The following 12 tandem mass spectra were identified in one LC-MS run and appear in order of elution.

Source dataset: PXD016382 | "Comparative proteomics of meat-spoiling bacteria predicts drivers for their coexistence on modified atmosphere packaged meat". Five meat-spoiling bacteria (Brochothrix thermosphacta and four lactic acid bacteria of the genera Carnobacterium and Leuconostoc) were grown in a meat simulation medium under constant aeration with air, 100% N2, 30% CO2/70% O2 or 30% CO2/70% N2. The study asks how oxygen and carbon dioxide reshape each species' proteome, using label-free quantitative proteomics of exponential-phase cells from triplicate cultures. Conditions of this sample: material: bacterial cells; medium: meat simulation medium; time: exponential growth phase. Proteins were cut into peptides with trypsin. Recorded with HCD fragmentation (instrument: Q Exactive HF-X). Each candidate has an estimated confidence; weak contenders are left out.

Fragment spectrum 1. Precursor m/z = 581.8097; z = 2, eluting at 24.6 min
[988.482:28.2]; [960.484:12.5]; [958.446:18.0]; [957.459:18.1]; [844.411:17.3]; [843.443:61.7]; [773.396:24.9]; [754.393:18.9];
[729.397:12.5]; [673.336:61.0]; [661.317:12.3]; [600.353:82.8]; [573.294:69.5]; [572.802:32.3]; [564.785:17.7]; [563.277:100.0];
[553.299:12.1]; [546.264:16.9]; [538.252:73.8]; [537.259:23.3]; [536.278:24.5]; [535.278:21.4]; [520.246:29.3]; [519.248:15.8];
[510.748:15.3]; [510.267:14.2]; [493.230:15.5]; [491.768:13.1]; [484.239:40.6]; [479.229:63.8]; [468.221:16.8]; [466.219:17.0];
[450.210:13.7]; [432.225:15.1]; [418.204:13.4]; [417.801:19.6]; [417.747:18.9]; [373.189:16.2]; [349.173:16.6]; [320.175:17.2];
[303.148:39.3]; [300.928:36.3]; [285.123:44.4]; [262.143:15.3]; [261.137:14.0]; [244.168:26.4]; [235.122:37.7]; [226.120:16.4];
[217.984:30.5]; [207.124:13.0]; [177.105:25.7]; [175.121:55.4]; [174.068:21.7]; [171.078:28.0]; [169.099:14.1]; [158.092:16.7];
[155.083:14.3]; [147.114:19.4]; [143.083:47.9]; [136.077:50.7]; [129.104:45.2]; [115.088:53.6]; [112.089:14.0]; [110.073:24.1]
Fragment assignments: [(175.121, "y1+ +R"), (600.353, "y5+"), (729.397, "y6+ +E"), (843.443, "y7+ +N"), (320.175, "b2+ +YR"), (773.396, "b6+"), (158.092, "y1-NH3+"), (373.189, "y3-NH3+"), (491.768, "y8-NH3++"), (303.148, "b2-NH3+"), (572.802, "precursor-H2O++"), (573.294, "precursor-NH3++"), (112.089, "immonium R-NH3"), (136.077, "immonium Y")]
Peptide: YRNEPLSQR [confident, 98%]
Chemical formula: C49H79N17O16 | Monoisotopic mass: 1161.5891 Da | Intensity explained: 28% | Protein match: Regulatory protein RecX (recX, A0A9Q3SXF8) | Species: Leuconostoc gasicomitatum | Precursor neutral mass: 1161.605 Da | Order taken from the database: Y1-R2, P5-L6, S7-Q8

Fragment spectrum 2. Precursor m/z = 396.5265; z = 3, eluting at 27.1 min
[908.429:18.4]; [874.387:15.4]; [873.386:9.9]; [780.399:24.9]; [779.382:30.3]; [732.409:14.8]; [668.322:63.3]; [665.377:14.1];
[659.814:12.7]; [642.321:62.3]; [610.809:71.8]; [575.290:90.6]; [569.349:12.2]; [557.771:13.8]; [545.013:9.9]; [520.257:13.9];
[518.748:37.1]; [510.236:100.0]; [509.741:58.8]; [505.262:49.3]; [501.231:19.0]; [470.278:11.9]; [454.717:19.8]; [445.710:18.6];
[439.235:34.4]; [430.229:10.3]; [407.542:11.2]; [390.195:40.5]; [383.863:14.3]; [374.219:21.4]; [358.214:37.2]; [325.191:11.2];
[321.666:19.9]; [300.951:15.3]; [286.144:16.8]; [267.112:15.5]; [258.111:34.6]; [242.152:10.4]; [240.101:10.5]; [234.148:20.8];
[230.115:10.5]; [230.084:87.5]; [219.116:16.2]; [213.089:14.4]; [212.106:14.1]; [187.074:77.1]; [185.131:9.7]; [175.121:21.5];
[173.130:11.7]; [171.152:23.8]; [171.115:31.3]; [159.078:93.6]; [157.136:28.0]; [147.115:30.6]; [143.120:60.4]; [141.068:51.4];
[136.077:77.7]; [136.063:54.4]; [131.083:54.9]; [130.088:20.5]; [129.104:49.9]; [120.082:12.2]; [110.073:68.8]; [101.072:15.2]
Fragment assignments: [(147.115, "y1+ +K"), (131.083, "y2++ +N"), (358.214, "y3+ +P"), (665.377, "y6+ +GLH"), (780.399, "y7+ +D"), (439.235, "y8++ +P"), (129.104, "y1-H2O+"), (130.088, "y1-NH3+"), (430.229, "y8-H2O++"), (110.073, "immonium H"), (136.077, "immonium Y")]
Peptide: YM[Oxidation]PDGLHPNK [confident, 99%]
Chemical formula: C52H78N14O16S | Monoisotopic mass: 1186.5441 Da | Intensity explained: 21% | Precursor neutral mass: 1186.558 Da | Order taken from the database: Y1-M2, G5-H7

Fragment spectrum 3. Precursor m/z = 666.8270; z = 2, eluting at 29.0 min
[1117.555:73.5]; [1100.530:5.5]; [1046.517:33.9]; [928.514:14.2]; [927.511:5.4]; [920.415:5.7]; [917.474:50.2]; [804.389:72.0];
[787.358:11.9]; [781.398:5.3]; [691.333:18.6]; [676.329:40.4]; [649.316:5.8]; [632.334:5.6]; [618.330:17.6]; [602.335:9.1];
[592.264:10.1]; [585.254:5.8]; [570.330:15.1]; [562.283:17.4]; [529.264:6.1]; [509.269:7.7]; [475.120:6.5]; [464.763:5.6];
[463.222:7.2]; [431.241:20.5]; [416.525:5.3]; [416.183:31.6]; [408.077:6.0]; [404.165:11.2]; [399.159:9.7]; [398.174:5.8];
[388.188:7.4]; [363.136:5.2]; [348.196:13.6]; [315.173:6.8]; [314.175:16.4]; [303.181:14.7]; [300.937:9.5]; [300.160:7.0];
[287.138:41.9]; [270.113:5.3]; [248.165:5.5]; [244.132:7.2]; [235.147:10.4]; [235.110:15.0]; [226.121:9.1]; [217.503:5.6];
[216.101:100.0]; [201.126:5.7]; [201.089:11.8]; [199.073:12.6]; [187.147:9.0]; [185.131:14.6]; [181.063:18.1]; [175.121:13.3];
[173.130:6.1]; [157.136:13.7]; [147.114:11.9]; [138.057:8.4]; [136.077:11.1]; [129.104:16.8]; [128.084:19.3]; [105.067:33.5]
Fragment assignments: [(175.121, "y1+ +R"), (303.181, "y2+ +Q"), (431.241, "y3+ +Q"), (562.283, "y4+ +M"), (676.329, "y5+ +N"), (804.389, "y6+ +Q"), (917.474, "y7+ +I"), (1046.517, "y8+ +E"), (1117.555, "y9+ +A"), (216.101, "b2+ +SQ"), (287.138, "b3+ +A"), (416.183, "b4+ +E"), (529.264, "b5+ +I"), (787.358, "y6-NH3+"), (1100.530, "y9-NH3+"), (199.073, "b2-NH3+"), (270.113, "b3-NH3+"), (398.174, "b4-H2O+"), (399.159, "b4-NH3+"), (388.188, "a4+"), (201.089, "AE internal"), (314.175, "AEI internal")]
Peptide: SQAEIQNMQQR [confident, 99%]
Chemical formula: C52H89N19O20S | Monoisotopic mass: 1331.6252 Da | Intensity explained: 58% | Precursor neutral mass: 1331.639 Da | Order taken from the database: S1-Q2

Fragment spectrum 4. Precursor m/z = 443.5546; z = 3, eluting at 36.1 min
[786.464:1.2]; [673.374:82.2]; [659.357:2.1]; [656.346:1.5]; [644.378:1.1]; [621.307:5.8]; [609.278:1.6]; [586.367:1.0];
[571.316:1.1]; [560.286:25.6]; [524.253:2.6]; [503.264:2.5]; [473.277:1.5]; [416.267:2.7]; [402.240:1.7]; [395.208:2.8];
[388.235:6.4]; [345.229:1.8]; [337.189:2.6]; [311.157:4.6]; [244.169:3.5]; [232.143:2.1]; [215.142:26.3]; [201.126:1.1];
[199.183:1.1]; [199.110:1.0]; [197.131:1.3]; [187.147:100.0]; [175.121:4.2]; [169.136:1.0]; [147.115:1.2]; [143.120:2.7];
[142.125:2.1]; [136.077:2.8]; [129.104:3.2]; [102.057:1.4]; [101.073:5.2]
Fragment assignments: [(175.121, "y1+ +R"), (232.143, "y2+ +G"), (395.208, "y3+ +Y"), (524.253, "y4+ +E"), (621.307, "y5+ +P"), (311.157, "y5++"), (609.278, "b5+"), (102.057, "immonium E"), (136.077, "immonium Y")]
Peptide: MKGYEVPEYGR [fairly confident, 90%]
Chemical formula: C59H89N15O18S | Monoisotopic mass: 1327.6231 Da | Intensity explained: 9% | Precursor neutral mass: 1327.642 Da | Order taken from the database: M1-E5
Another precursor seems to contribute: VKVDEVGGEALGR/3 at m/z 443.58, with y3+ 345.229, y4+ 416.267, b5+ 571.316, y7+ 659.357

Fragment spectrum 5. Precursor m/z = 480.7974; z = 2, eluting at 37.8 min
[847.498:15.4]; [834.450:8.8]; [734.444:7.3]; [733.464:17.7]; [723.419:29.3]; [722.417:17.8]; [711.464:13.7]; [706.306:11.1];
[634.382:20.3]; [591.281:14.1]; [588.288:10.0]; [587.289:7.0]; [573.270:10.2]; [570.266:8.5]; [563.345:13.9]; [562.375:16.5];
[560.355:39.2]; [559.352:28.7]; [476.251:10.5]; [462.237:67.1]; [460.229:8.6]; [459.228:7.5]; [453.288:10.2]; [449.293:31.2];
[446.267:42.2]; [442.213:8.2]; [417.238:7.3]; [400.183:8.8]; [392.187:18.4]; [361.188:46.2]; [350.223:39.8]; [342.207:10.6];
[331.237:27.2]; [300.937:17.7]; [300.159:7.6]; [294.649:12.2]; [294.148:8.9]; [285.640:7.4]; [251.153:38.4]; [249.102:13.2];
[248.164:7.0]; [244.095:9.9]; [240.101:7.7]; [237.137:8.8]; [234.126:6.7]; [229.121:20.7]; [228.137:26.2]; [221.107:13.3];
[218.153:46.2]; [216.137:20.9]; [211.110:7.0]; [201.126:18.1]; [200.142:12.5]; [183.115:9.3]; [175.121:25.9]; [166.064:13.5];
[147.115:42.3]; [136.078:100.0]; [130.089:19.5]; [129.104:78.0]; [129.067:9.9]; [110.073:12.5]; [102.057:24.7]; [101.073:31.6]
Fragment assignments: [(147.115, "y1+ +K"), (248.164, "y2+ +T"), (563.345, "y5+ +TTI"), (634.382, "y6+ +A"), (733.464, "y7+ +V"), (847.498, "y8+ +N"), (228.137, "b2+ +IN"), (129.104, "y1-H2O+"), (130.089, "y1-NH3+"), (211.110, "b2-NH3+"), (200.142, "a2+")]
Peptide: INVATTITK [fairly confident, 90%]
Chemical formula: C42H77N11O14 | Monoisotopic mass: 959.5651 Da | Intensity explained: 20% | Precursor neutral mass: 959.580 Da | Order taken from the database: T5-I7
Another precursor seems to contribute: IHVVLGNDETGER/3 at m/z 480.25, with y1+ 175.121, b2+ 251.153, b3+ 350.223, y3+ 361.188, b4+ 449.293, y4+ 462.237, b5+ 562.375, y5+ 591.281, y6+ 706.306

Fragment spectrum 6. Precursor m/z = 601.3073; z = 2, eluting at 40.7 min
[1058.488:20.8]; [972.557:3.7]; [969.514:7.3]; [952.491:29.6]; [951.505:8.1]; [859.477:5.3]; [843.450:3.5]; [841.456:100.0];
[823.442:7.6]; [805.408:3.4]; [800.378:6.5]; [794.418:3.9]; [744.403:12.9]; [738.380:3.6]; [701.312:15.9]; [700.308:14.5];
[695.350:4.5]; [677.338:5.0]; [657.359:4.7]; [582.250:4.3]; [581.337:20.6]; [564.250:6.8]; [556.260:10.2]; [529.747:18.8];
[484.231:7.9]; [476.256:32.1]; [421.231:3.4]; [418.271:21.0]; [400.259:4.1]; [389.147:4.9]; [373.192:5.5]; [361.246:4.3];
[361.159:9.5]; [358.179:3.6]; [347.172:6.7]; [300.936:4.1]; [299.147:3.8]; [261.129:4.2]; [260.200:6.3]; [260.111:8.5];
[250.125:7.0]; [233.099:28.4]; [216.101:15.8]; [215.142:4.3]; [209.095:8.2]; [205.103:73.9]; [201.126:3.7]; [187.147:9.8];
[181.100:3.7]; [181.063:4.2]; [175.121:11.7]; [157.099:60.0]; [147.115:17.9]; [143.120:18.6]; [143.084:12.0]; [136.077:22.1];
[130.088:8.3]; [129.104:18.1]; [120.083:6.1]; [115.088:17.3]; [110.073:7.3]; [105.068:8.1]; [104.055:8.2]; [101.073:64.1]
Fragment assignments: [(147.115, "y1+ +K"), (260.200, "y2+ +L"), (361.246, "y3+ +T"), (418.271, "y4+ +G"), (581.337, "y5+ +Y"), (744.403, "y6+ +Y"), (841.456, "y7+ +P"), (421.231, "y7++"), (969.514, "y8+ +Q"), (233.099, "b2+ +TM"), (361.159, "b3+ +Q"), (129.104, "y1-H2O+"), (130.088, "y1-NH3+"), (400.259, "y4-H2O+"), (823.442, "y7-H2O+"), (951.505, "y8-H2O+"), (952.491, "y8-NH3+"), (476.256, "y8-H2O++"), (205.103, "a2+"), (187.147, "TL-CO internal"), (215.142, "TL internal"), (260.111, "MQ internal"), (261.129, "PY internal"), (695.350, "PYYGTL internal"), (101.073, "immonium Q"), (104.055, "immonium M"), (136.077, "immonium Y")]
Peptide: TMQPYYGTLK [confident, 99%]
Chemical formula: C55H84N12O16S | Monoisotopic mass: 1200.5849 Da | Intensity explained: 61% | Precursor neutral mass: 1200.600 Da | Order taken from the database: T1-M2

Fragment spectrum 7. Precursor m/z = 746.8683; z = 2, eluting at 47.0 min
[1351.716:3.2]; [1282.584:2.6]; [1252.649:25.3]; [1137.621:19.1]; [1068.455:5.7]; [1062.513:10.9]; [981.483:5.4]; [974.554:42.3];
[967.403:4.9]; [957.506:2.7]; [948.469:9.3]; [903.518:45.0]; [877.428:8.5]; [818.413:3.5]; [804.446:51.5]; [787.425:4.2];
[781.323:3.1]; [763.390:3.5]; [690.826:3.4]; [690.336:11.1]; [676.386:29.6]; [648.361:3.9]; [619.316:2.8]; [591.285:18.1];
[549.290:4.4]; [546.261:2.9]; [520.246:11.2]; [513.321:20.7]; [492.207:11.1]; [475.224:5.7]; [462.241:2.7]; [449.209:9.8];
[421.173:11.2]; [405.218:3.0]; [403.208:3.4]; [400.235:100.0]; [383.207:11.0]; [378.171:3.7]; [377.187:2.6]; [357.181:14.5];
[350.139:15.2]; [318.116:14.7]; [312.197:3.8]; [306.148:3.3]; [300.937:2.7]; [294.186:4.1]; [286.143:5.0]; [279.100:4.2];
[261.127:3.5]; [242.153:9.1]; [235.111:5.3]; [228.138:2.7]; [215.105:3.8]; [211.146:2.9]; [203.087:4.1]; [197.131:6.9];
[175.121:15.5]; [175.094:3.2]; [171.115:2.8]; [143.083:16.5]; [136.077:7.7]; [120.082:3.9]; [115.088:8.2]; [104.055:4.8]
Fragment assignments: [(175.121, "y1+ +R"), (781.323, "y6+"), (967.403, "y7+ +W"), (1068.455, "y8+ +T"), (1282.584, "y10+ +TL"), (211.146, "b2+ +IP"), (312.197, "b3+ +T"), (294.186, "b3-H2O+"), (104.055, "immonium M")]
Peptide: IPTLTWQESM[Oxidation]DR [fairly confident, 90%]
Chemical formula: C64H101N17O22S | Monoisotopic mass: 1491.7028 Da | Intensity explained: 7% | Precursor neutral mass: 1491.722 Da | Order taken from the database: I1-P2, Q7-D11
Another precursor seems to contribute: AAVDYAVQYIPQR/2 at m/z 747.40, with b2+ 143.083, b3+ 242.153, b4+ 357.181, y3+ 400.235, y4+ 513.321, b5+ 520.246, b6+ 591.285, y5+ 676.386, y6+ 804.446, b8+ 818.413, y7+ 903.518, y8+ 974.554, b9+ 981.483, y9+ 1137.621, y10+ 1252.649, y11+ 1351.716

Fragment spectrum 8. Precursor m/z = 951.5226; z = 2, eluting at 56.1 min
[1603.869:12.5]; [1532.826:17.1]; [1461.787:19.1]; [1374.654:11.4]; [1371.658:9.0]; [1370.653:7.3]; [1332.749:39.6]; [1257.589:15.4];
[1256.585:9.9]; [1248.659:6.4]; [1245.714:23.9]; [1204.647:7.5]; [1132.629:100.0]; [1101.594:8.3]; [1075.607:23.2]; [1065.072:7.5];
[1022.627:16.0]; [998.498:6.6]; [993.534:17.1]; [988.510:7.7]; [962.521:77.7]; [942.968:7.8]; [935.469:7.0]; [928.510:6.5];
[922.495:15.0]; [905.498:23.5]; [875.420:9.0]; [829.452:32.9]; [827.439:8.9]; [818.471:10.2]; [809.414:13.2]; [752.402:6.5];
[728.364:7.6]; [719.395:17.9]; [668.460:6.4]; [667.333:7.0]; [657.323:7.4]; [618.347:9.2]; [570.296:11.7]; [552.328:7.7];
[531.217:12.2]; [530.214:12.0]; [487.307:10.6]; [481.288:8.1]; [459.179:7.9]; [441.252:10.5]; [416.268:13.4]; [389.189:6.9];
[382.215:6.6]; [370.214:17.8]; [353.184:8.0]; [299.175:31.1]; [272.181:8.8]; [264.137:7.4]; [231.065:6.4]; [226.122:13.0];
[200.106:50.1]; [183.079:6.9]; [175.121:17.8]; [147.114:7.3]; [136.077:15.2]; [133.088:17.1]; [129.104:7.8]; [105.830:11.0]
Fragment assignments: [(175.121, "y1+ +R"), (416.268, "y4+ +GAL"), (487.307, "y5+ +A"), (618.347, "y6+ +M"), (719.395, "y7+ +T"), (818.471, "y8+ +V"), (905.498, "y9+ +S"), (962.521, "y10+ +G"), (1075.607, "y11+ +L"), (1132.629, "y12+ +G"), (1245.714, "y13+ +L"), (1332.749, "y14+ +S"), (1461.787, "y15+ +E"), (1532.826, "y16+ +A"), (1603.869, "y17+ +A"), (200.106, "b2+ +AQ"), (299.175, "b3+ +V"), (370.214, "b4+ +A"), (441.252, "b5+ +A"), (570.296, "b6+ +E"), (657.323, "b7+ +S"), (827.439, "b9+ +LG"), (183.079, "b2-NH3+"), (353.184, "b4-NH3+"), (752.402, "b8-H2O+")]
Peptide: AQVAAESLGLGSVTMAGALR [confident, 99%]
Chemical formula: C80H140N24O27S | Monoisotopic mass: 1901.0040 Da | Intensity explained: 59% | Precursor neutral mass: 1901.031 Da | Order taken from the database: A1-Q2, G17-L19
Another precursor seems to contribute: QYYAEFLIEQNELDK/2 at m/z 951.97, with y1+ 147.114, y7+ 875.420, y8+ 988.510, y9+ 1101.594, y10+ 1248.659

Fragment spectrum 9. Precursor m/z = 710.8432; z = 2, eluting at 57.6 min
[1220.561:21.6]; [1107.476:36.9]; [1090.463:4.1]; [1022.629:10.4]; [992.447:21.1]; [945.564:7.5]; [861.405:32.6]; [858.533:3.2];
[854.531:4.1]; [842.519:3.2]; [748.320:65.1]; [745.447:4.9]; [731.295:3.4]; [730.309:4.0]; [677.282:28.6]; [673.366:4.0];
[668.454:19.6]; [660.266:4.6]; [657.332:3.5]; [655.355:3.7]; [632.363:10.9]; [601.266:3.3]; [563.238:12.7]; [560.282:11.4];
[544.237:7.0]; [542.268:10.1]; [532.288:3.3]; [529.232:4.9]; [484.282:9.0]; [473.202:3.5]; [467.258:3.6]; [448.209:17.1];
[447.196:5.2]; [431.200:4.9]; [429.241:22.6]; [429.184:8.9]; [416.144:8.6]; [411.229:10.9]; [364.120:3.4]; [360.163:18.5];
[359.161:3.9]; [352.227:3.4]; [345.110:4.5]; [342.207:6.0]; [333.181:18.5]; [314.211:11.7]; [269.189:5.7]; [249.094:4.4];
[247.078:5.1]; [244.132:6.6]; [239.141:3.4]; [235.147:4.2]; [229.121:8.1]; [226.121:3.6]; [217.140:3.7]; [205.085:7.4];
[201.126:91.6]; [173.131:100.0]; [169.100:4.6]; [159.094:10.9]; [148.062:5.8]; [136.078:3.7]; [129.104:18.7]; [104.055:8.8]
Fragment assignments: [(148.062, "y1+ +E"), (205.085, "y2+ +G"), (333.181, "y3+ +K"), (448.209, "y4+ +D"), (563.238, "y5+ +D"), (677.282, "y6+ +N"), (748.320, "y7+ +A"), (861.405, "y8+ +L"), (992.447, "y9+ +M"), (1107.476, "y10+ +D"), (1220.561, "y11+ +L"), (201.126, "b2+ +SL"), (314.211, "b3+ +L"), (429.241, "b4+ +D"), (560.282, "b5+ +M"), (673.366, "b6+ +L"), (730.309, "y7-H2O+"), (731.295, "y7-NH3+"), (411.229, "b4-H2O+"), (542.268, "b5-H2O+"), (655.355, "b6-H2O+"), (173.131, "a2+"), (532.288, "a5+"), (229.121, "LD internal"), (244.132, "DK internal"), (247.078, "DM internal"), (342.207, "LLD internal"), (345.110, "NDD internal"), (359.161, "DDK internal"), (360.163, "LDM internal"), (416.144, "ANDD internal"), (431.200, "DMLA internal"), (473.202, "NDDK internal"), (104.055, "immonium M")]
Peptide: SLLDMLANDDKGE [confident, 99%]
Chemical formula: C58H97N15O24S | Monoisotopic mass: 1419.6552 Da | Intensity explained: 77% | Precursor neutral mass: 1419.672 Da | Order taken from the database: S1-L2

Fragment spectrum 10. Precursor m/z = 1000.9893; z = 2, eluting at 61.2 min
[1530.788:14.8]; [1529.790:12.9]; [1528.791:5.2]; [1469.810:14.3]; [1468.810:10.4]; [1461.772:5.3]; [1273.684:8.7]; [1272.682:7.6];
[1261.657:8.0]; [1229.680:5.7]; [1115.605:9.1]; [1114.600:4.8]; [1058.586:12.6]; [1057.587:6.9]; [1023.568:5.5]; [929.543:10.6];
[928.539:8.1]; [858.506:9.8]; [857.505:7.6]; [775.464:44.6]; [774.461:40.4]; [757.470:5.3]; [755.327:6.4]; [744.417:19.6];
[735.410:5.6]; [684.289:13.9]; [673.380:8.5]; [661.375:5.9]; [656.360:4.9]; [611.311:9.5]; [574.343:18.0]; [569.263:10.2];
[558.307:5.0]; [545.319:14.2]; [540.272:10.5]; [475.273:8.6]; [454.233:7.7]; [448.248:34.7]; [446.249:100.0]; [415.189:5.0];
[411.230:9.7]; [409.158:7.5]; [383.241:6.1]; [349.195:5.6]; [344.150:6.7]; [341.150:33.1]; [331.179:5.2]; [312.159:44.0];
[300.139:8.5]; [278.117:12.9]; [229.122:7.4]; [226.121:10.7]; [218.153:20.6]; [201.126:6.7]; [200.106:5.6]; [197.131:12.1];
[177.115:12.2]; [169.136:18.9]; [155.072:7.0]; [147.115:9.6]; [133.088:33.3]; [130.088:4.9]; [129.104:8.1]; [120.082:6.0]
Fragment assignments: [(147.115, "y1+ +K"), (1261.657, "y11+"), (1461.772, "y13+ +SI"), (278.117, "b2+ +YN"), (409.158, "b3+ +M"), (129.104, "y1-H2O+"), (130.088, "y1-NH3+"), (1057.587, "y9-H2O+")]
Peptide: YNMMSIADIELMQSNIK [fairly confident, 90%]
Chemical formula: C85H141N21O28S3 | Monoisotopic mass: 1999.9417 Da | Intensity explained: 7% | Precursor neutral mass: 1999.964 Da | Order taken from the database: Y1-N2, S5-I6, A7-I16

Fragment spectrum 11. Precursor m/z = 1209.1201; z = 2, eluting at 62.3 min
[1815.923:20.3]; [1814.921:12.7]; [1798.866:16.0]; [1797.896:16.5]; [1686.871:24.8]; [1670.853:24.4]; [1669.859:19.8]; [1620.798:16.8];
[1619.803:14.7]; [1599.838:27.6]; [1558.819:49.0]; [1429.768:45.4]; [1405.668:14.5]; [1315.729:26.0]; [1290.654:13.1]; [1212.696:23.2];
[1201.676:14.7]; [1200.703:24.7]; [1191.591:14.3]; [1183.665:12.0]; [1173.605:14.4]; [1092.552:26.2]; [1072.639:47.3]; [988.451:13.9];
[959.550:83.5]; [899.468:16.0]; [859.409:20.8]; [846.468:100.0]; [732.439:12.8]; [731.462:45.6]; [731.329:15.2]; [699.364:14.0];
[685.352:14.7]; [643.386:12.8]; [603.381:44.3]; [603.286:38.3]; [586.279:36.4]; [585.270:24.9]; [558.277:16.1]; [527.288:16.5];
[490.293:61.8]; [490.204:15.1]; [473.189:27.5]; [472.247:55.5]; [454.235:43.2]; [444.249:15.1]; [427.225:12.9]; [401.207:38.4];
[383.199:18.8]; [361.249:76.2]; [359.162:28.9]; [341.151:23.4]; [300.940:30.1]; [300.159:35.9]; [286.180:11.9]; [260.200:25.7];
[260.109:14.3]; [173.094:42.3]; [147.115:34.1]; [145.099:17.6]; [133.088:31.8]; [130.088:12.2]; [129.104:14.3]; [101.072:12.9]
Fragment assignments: [(147.115, "y1+ +K"), (260.200, "y2+ +L"), (361.249, "y3+ +T"), (490.293, "y4+ +E"), (603.381, "y5+ +L"), (846.468, "y7+ +DQ"), (959.550, "y8+ +L"), (1072.639, "y9+ +L"), (1200.703, "y10+ +Q"), (1315.729, "y11+ +D"), (1429.768, "y12+ +N"), (1558.819, "y13+ +E"), (1686.871, "y14+ +Q"), (1814.921, "y15+ +Q"), (173.094, "b2+ +TA"), (286.180, "b3+ +L"), (401.207, "b4+ +D"), (472.247, "b5+ +A"), (603.286, "b6+ +M"), (859.409, "b8+ +QQ"), (988.451, "b9+ +E"), (129.104, "y1-H2O+"), (130.088, "y1-NH3+"), (1183.665, "y10-NH3+"), (1669.859, "y14-NH3+"), (1797.896, "y15-NH3+"), (899.468, "y15-NH3++"), (383.199, "b4-H2O+"), (454.235, "b5-H2O+"), (585.270, "b6-H2O+"), (145.099, "a2+"), (444.249, "a5+"), (260.109, "MQ internal"), (300.159, "ALD internal"), (101.072, "immonium Q"), (1670.853, "y14-NH3+ isotope"), (1815.923, "y15+ isotope")]
Peptide: TALDAMQQENDQLLDQLETLK [fairly confident, 90%]
Chemical formula: C101H169N27O39S | Monoisotopic mass: 2416.1792 Da | Intensity explained: 69% | Protein match: Uncharacterized protein (KII88_07275, A0AB35G042) | Species: Leuconostoc gelidum | Precursor neutral mass: 2416.226 Da | Order taken from the database: T1-A2, D15-Q16

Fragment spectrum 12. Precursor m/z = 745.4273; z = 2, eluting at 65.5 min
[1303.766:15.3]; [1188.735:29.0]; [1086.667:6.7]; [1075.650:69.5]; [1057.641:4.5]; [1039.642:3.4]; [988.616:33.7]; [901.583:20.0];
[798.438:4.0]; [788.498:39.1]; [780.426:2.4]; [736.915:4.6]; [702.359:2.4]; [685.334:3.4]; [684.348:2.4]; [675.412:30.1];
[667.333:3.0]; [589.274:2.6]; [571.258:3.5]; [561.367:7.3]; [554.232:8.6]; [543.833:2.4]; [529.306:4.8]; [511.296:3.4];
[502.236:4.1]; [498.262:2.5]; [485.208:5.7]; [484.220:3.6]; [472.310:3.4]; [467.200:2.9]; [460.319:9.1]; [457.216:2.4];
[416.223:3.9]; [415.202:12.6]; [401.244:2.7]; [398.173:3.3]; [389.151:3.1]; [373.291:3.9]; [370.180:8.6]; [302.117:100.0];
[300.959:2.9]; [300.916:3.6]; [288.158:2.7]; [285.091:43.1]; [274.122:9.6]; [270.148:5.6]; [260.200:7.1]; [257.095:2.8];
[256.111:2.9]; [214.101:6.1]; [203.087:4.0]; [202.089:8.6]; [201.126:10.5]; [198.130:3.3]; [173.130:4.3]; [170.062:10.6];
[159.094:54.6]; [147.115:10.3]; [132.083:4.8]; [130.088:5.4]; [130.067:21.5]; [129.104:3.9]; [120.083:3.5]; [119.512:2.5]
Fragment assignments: [(147.115, "y1+ +K"), (260.200, "y2+ +I"), (460.319, "y4+ +SL"), (561.367, "y5+ +T"), (675.412, "y6+ +N"), (788.498, "y7+ +I"), (901.583, "y8+ +L"), (988.616, "y9+ +S"), (1075.650, "y10+ +S"), (1188.735, "y11+ +I"), (1303.766, "y12+ +D"), (302.117, "b2+ +WD"), (415.202, "b3+ +I"), (502.236, "b4+ +S"), (589.274, "b5+ +S"), (702.359, "b6+ +L"), (129.104, "y1-H2O+"), (130.088, "y1-NH3+"), (1057.641, "y10-H2O+"), (571.258, "b5-H2O+"), (684.348, "b6-H2O+"), (274.122, "a2+"), (736.915, "precursor-NH3++"), (173.130, "IS-CO internal"), (201.126, "IS internal"), (270.148, "ISS-H2O internal"), (288.158, "ISS internal"), (401.244, "ISSL internal"), (416.223, "INTS internal"), (159.094, "immonium W")]
Peptide: WDISSLINTSLIK [confident, 99%]
Chemical formula: C68H112N16O21 | Monoisotopic mass: 1488.8188 Da | Intensity explained: 72% | Protein match: dextransucrase (KIJ07_01180, A0ABS7V231) | Species: Leuconostoc gelidum | Precursor neutral mass: 1488.840 Da | Order taken from the database: S10-L11